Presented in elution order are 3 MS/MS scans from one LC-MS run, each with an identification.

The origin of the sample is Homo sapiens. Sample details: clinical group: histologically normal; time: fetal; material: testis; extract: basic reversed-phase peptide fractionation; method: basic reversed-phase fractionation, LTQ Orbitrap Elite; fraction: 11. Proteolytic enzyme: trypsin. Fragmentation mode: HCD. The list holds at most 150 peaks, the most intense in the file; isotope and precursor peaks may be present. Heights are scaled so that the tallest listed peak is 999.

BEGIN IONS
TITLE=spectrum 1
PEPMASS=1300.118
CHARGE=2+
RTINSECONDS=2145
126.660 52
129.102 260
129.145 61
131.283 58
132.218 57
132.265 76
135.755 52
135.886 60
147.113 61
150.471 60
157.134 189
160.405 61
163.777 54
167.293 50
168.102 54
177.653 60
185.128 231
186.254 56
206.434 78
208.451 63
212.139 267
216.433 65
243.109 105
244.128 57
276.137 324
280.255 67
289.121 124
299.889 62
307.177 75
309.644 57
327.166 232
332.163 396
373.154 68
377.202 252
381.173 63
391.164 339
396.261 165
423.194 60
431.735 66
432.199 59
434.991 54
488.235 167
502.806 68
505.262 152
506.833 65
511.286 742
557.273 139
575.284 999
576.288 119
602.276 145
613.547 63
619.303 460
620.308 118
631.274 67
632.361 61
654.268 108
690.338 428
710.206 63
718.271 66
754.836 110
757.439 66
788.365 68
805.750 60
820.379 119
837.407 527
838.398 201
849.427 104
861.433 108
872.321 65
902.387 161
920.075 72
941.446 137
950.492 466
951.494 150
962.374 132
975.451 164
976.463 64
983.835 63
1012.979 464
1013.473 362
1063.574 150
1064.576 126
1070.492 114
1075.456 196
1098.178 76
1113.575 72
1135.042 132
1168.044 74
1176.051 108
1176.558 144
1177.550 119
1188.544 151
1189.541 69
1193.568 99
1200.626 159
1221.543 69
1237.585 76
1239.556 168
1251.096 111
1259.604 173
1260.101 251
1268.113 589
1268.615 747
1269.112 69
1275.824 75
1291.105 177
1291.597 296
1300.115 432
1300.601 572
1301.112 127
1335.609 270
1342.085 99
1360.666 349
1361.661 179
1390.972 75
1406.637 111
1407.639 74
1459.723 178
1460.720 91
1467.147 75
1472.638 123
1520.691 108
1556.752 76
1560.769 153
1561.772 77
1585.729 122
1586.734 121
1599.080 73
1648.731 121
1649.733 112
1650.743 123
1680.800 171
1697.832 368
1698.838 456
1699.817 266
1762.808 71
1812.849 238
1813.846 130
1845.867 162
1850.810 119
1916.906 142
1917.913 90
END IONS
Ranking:
1. AIM(+15.99)KDPDDHTVC(+57.02)HLLFANQTEK - firm
Molecular formula: C111H175N31O37S2 | Share of listed intensity explained: 62% | Neutral mass: 2598.221 Da | Order taken from the database: A1-I2, P6-D7, T20-E21
Identified fragments:
y1-H2O 129.102
y1 147.113
a2 157.134
b2 185.128
int. NQ 243.109
int. KD 244.128
int. M(+15.99)K 276.137
b3 332.163
y3 377.202
int. M(+15.99)KD 391.164
b4-CH4SO 396.261
y4-NH3 488.235
y4 505.262
b5-CH4SO 511.286
b5-H2O 557.273
b5 575.284
b5 isotope 576.288
y5-NH3 602.276
y5 619.303
y5 isotope 620.308
y6 690.338
y7-NH3 820.379
y7 837.407
y14 2+ 849.427
b8 902.387
y8 950.492
y8 isotope 951.494
b9-CH4SO 975.451
y17 2+ 1012.979
y17 2+ isotope 1013.473
y9 1063.574
y9 isotope 1064.576
y18 2+ 1070.492
y10 1200.626
b11-H2O 1221.543
b11 1239.556
precursor-CH4SO 2+ 1268.113
precursor-CH4SO 2+ isotope 1268.615
precursor-CH4SO 2+ 2nd isotope 1269.112
precursor-H2O 2+ 1291.105
precursor-H2O 2+ isotope 1291.597
precursor 2+ 1300.115
y11 1360.666
y11 isotope 1361.661
y12 1459.723
y12 isotope 1460.720
y13 1560.769
y13 isotope 1561.772
b14-CH4SO 1585.729
b14-CH4SO isotope 1586.734
y14-NH3 1680.800
y14 1697.832
y14 isotope 1698.838
b15 1762.808
y15 1812.849
y15 isotope 1813.846

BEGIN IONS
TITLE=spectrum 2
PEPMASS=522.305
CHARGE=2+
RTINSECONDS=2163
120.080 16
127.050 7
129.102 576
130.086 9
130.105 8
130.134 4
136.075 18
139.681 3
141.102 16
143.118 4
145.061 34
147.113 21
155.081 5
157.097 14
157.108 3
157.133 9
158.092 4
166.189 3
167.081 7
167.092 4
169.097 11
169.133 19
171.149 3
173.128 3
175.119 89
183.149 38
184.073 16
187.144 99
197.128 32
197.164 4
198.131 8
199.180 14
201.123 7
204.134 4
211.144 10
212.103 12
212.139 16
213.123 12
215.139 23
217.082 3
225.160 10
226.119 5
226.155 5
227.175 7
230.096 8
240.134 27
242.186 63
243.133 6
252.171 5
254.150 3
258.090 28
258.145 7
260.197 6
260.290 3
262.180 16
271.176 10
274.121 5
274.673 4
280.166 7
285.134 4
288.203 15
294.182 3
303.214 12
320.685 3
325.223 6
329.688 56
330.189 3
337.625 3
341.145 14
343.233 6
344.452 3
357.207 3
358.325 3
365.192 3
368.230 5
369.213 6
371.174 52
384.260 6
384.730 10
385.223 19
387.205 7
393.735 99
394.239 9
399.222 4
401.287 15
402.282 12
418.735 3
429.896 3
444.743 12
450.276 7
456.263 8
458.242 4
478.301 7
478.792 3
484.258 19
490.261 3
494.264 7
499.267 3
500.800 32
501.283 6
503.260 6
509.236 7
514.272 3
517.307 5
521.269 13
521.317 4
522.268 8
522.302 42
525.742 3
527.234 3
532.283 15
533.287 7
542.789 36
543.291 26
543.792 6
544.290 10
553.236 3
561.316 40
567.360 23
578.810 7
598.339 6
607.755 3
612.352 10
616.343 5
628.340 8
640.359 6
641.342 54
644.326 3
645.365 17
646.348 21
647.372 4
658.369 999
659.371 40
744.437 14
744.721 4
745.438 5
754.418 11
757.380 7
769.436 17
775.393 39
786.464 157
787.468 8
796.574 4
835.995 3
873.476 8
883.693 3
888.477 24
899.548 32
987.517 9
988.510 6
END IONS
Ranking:
1. (+43.01)-TLKPC(+57.02)LLR - firm
Molecular formula: C45H82N14O12S | Share of listed intensity explained: 54% | Neutral mass: 1042.595 Da | Order taken from the database: none
Identified fragments:
b1 145.061
y1-H2O 157.108
y1-NH3 158.092
y1 175.119
int. LL-CO 199.180
int. KP 226.155
int. LL 227.175
int. PC(+57.02)-CO 230.096
b2-H2O 240.134
int. LK 242.186
int. PC(+57.02) 258.090
b2 258.145
y2-NH3 271.176
int. C(+57.02)L 274.121
y2 288.203
y5 2+ 329.688
y5 2+ isotope 330.189
b3-H2O 368.230
b3-NH3 369.213
int. PC(+57.02)L 371.174
y3-NH3 384.260
y6-NH3 2+ 385.223
int. C(+57.02)LL 387.205
y6 2+ 393.735
y6 2+ isotope 394.239
y3 401.287
y7 2+ 450.276
int. PC(+57.02)LL 484.258
int. LKPC(+57.02) 499.267
precursor 2+ 522.302
y4 561.316
y5-NH3 641.342
y5 658.369
y5 isotope 659.371
y6-NH3 769.436
y6 786.464
y6 isotope 787.468
y7 899.548

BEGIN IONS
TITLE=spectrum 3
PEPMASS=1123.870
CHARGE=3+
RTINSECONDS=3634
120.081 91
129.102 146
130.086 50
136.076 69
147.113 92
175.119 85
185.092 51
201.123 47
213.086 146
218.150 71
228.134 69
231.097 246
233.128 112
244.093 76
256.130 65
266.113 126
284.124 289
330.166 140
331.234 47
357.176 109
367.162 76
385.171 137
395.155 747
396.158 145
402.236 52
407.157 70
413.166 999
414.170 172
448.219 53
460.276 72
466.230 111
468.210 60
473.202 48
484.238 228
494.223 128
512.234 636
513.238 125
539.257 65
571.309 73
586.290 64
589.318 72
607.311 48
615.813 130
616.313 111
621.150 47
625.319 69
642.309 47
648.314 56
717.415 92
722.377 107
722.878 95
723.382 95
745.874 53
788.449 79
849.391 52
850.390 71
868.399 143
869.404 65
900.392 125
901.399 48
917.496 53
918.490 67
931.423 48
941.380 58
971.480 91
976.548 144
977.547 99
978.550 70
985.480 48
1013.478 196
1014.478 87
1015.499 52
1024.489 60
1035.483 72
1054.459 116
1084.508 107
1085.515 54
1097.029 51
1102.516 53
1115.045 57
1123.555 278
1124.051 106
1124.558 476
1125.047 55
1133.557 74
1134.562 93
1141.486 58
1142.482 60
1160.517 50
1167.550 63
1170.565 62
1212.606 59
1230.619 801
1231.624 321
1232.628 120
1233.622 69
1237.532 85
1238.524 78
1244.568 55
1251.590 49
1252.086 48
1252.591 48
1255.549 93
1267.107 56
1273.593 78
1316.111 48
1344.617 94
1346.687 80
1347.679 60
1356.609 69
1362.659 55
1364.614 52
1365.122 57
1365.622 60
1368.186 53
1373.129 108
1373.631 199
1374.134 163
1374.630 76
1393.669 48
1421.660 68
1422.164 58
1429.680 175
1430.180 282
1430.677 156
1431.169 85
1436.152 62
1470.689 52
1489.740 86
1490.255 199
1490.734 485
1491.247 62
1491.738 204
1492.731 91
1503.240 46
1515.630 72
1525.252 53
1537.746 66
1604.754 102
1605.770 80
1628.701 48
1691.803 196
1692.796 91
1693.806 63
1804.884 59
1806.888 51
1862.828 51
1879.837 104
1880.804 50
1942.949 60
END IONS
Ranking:
1. (-17.03)-QATEVLNEYFYSHLSNPYPSEEAKEELAK - firm
Molecular formula: C152H221N35O52 | Share of listed intensity explained: 66% | Neutral mass: 3368.588 Da | Order taken from the database: Q1-T3, Y9-S12, S15-N16, S20-E21
Identified fragments:
immonium F 120.081
y1-H2O 129.102
y1-NH3 130.086
immonium Y 136.076
y1 147.113
int. PS 185.092
y2-NH3 201.123
int. TE-H2O 213.086
y2 218.150
int. LN 228.134
int. TE 231.097
int. NE 244.093
a3 256.130
b3-H2O 266.113
b3 284.124
int. TEV 330.166
y3 331.234
int. LNE 357.176
a4 385.171
b4-H2O 395.155
b4-H2O isotope 396.158
int. NEY 407.157
b4 413.166
b4 isotope 414.170
y4 460.276
a5 484.238
b5-H2O 494.223
b5 512.234
b5 isotope 513.238
y5-H2O 571.309
y5 589.318
b6-H2O 607.311
y11 2+ 615.813
y11 2+ isotope 616.313
b6 625.319
int. PSEEAK 642.309
y6 717.415
y13 2+ 745.874
y7 788.449
b8-H2O 850.390
b8 868.399
b8 isotope 869.404
y8 917.496
b16-H2O 2+ 931.423
y17 2+ 971.480
y10 1133.557
y10 isotope 1134.562
b10-H2O 1160.517
y11-H2O 1212.606
y11 1230.619
y11 isotope 1231.624
y11 2nd isotope 1232.628
y11 3rd isotope 1233.622
y21 2+ 1251.590
y21 2+ isotope 1252.086
y21 2+ 2nd isotope 1252.591
y22 2+ 1316.111
y23-NH3 2+ 1364.614
y23-NH3 2+ isotope 1365.122
y23-NH3 2+ 2nd isotope 1365.622
y23 2+ 1373.129
y23 2+ isotope 1373.631
y23 2+ 2nd isotope 1374.134
y23 2+ 3rd isotope 1374.630
y12 1393.669
y24 2+ 1429.680
y24 2+ isotope 1430.180
y24 2+ 2nd isotope 1430.677
y24 2+ 3rd isotope 1431.169
y25-NH3 2+ 1470.689
y13 1490.734
y13 isotope 1491.738
y13 2nd isotope 1492.731
y15 1691.803
y15 isotope 1692.796
y15 2nd isotope 1693.806
y16 1804.884
b16-NH3 1862.828
b16 1879.837